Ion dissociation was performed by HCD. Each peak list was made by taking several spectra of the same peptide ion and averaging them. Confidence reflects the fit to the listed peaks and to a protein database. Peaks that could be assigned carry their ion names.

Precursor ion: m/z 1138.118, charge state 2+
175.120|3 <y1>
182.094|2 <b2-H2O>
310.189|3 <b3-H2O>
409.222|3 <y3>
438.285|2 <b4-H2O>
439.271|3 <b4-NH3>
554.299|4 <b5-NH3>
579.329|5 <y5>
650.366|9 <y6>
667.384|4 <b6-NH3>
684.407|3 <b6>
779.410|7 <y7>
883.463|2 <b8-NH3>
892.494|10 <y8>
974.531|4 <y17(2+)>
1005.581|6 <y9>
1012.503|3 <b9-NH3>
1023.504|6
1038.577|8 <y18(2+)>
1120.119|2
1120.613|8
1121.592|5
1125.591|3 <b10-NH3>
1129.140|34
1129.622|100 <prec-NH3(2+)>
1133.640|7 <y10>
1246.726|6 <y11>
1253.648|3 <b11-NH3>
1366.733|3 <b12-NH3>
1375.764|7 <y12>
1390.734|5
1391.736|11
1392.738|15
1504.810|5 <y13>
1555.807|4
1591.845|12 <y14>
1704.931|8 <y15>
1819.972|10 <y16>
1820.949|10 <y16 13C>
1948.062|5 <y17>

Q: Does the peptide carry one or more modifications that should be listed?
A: No.

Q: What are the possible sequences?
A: QAKKDLSEELQILEAGLFSR
Probability correct: 99%

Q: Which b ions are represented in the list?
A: b6.

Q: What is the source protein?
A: DNA-directed RNA polymerase subunit beta (rpoB, P0A8V2), residues 955 to 974.

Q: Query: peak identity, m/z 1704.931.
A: It is y15 at m/z 1704.931: the last 15 residues (LSEELQILEAGLFSR), charge 1+.